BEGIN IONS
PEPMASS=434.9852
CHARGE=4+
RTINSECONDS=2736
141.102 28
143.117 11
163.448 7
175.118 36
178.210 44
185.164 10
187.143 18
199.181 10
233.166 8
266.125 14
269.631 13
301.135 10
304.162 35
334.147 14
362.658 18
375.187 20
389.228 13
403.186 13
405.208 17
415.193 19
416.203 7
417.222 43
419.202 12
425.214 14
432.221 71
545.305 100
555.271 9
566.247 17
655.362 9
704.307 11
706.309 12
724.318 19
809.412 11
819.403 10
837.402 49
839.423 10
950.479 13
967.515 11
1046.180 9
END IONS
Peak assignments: y1 at 175.118 | b3 at 266.125 | y2 at 304.162 | b6 2+ at 334.147 | b7 2+ at 362.658 | a4 at 375.187 | b4 at 403.186 | y3-NH3 at 415.193 | b8 2+ at 419.202 | y3 at 432.221 | y4 at 545.305 | b5 at 566.247 | b7-H2O at 706.309 | b7 at 724.318 | b8-H2O at 819.403 | b8 at 837.402 | b9 at 950.479
Peptide call: GAHHYTGLLK(gg)LQER
Estimated probability: 99%
Other candidates: none found
Mods: a diglycine remnant of ubiquitin on K10; Elemental formula: C76H121N25O22; Calculated monoisotopic mass: 1735.9118 Da; Intensity explained: 59%; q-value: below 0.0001; Organism: Homo sapiens; Measured neutral mass: 1735.912 Da; Residues the ladder does not order: G1-H3

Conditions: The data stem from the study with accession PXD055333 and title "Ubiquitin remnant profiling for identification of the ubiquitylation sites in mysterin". The biological source of the sample is Homo sapiens. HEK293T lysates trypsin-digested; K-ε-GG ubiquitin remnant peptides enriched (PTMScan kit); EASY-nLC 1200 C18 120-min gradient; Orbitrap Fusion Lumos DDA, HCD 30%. Recorded for this sample: strain: HEK293T; material: cells; genotype: mysterin RING finger mutant (H4014N) overexpression; extract: K-ε-GG ubiquitin remnant peptide enrichment. Digest: trypsin. Spectra from Orbitrap Fusion Lumos, fragmentation method HCD.